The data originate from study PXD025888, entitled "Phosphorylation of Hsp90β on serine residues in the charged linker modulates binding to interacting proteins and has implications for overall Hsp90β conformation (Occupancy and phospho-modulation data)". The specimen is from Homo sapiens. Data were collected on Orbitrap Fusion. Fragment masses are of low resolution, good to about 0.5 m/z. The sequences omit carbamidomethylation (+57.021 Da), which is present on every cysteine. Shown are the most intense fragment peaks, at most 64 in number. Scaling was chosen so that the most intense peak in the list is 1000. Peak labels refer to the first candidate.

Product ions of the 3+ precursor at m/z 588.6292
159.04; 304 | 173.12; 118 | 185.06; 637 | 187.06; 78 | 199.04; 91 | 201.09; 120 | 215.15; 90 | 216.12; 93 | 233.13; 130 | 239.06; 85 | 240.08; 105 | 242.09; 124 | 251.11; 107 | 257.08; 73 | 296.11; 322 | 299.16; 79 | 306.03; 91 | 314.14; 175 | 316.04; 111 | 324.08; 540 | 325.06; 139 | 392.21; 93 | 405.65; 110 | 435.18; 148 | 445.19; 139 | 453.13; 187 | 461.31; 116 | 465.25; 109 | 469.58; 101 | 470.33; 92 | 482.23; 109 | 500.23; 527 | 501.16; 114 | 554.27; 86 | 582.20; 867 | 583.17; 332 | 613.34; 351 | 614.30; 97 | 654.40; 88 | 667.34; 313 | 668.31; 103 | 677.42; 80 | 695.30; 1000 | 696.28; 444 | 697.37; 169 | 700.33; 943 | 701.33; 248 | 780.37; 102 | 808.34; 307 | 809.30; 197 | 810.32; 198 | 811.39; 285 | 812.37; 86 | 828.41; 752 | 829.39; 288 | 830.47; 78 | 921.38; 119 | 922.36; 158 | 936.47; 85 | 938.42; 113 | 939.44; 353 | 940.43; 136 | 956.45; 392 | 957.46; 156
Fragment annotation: 185.06 = y1; 314.14 = y2; 500.23 = y3; 613.34 = y4; 700.33 = y5; 828.41 = y6; 956.45 = y7; 324.08 = b2; 453.13 = b3; 582.20 = b4; 695.30 = b5; 808.34 = b6; 936.47 = b7; 482.23 = y3-H2O; 811.39 = y6-NH3; 435.18 = b3-H2O; 677.42 = b5-H2O; 296.11 = a2; 159.04 = immonium W; 501.16 = y3 M+1; 583.17 = b4 M+1; 614.30 = y4 M+1; 696.28 = b5 M+1; 701.33 = y5 M+1; 809.30 = b6 M+1; 812.37 = y6-NH3 M+1; 829.39 = y6 M+1; 957.46 = y7 M+1
Top hit: HWEEILQQSLWER[Label:13C(6)15N(4)], 0.99
Modifications: a heavy SILAC label on R13
Chemical formula: C74[13C]6H116N18[15N]4O23
Calculated mass: 1762.8666 Da
Precursor error: -0.5 ppm
Explained intensity: 69%
Protein match: Dynamin-like GTPase OPA1, mitochondrial (OPA1, O60313)
Species: Homo sapiens
Precursor neutral mass: 1762.866 Da
Order taken from the database: H1-W2